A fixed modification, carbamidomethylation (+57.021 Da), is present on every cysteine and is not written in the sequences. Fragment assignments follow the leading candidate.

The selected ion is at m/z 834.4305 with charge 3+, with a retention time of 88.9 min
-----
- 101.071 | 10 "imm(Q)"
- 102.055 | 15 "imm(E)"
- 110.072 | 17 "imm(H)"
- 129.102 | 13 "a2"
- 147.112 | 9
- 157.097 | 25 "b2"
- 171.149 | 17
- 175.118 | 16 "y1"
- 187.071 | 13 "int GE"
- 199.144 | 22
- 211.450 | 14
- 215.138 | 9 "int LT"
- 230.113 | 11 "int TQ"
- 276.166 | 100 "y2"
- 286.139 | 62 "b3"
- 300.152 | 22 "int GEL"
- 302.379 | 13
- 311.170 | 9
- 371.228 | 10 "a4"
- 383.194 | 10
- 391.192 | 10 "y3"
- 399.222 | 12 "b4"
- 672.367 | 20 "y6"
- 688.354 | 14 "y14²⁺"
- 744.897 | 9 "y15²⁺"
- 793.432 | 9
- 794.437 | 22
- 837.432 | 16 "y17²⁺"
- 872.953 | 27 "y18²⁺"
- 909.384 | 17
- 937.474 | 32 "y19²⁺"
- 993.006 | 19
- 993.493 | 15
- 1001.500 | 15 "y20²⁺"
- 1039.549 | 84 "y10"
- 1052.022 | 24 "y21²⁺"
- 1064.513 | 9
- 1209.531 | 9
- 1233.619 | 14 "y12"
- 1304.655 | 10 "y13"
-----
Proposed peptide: VGELTQEANALAAGHPAQAPAIN(+0.98)TR (0.99)
Molecular formula: C106H173N33O37; Monoisotopic mass: 2500.2670 Da; Mass error: +1.1 ppm; Matched intensity: 76%; Backbone bonds with an ion: 16 of 24; Neutral mass: 2500.270 Da

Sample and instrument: Species in the dataset: Mus musculus and Rattus norvegicus. Sample conditions: material: brain membrane fraction; treatment: none (input membranes); method: Q Exactive HF-X, HCD top25. The protein sample was treated with trypsin for digestion. Tandem mass spectra were obtained by HCD.